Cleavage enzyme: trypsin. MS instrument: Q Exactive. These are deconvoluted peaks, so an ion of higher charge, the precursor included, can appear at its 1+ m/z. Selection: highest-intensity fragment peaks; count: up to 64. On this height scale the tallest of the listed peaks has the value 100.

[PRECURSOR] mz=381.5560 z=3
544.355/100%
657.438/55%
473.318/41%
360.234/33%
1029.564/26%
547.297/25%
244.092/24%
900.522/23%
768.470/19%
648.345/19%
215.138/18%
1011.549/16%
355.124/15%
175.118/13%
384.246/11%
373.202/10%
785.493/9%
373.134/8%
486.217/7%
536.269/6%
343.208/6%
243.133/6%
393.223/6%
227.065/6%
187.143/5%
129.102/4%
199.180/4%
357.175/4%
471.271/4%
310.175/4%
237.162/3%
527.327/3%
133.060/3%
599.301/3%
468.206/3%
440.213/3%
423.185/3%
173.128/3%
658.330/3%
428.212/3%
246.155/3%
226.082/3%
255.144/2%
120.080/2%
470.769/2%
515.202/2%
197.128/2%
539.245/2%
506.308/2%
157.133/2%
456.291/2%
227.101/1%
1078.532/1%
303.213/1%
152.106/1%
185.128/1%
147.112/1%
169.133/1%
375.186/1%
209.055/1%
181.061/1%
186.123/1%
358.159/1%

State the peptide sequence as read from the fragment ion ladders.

Precursor neutral mass is 1141.646 Da (m/z 381.5560, charge state 3+).

y fragments, read from the C-terminus, starting with one water and one proton (19.018):
y1 175.118: +156.100 = R
y2 303.213: +128.095 = K
y3 360.234: +57.021 = G
y4 473.318: +113.084 = L/I
y5 544.355: +71.037 = A
y6 657.438: +113.083 = L/I
y7 785.493: +128.055 = Q
y8 900.522: +115.029 = D
y9 1029.564: +129.042 = E
What is left from the last y ion to MH+: 113.09 = L/I

b ions read from the N-terminal end; the starting point is a proton (1.007):
b2 243.133: +242.126 = a gap that could be E + L/I, or K + N
b3 358.159: +115.026 = D
b4 486.217: +128.058 = Q
b5 599.301: +113.084 = L/I

The peptide assignment is LEDQIALGKR, for which the calculated mass is 1141.646 Da. The mass differences alone cannot distinguish L from I.

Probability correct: 99%
Peak assignments:
y1 175.12
y2 303.21
y3 360.23
y4 473.32
y4++ 237.16
y5 544.36
y6 657.44
y7 785.49
y8 900.52
y9 1029.56
b2 243.13
b3 358.16
b4 486.22
b5 599.30
y3-NH3 343.21
y4-NH3 456.29
y5-NH3 527.33
y7-NH3 768.47
y9-H2O 1011.55
b4-H2O 468.21
a2 215.14
internal-IA-CO 157.13
internal-IA 185.13
internal-GK 186.12
internal-DQ 244.09
internal-EDQ-H2O 355.12
internal-DQI 357.18
internal-EDQ 373.13
internal-DQIA 428.21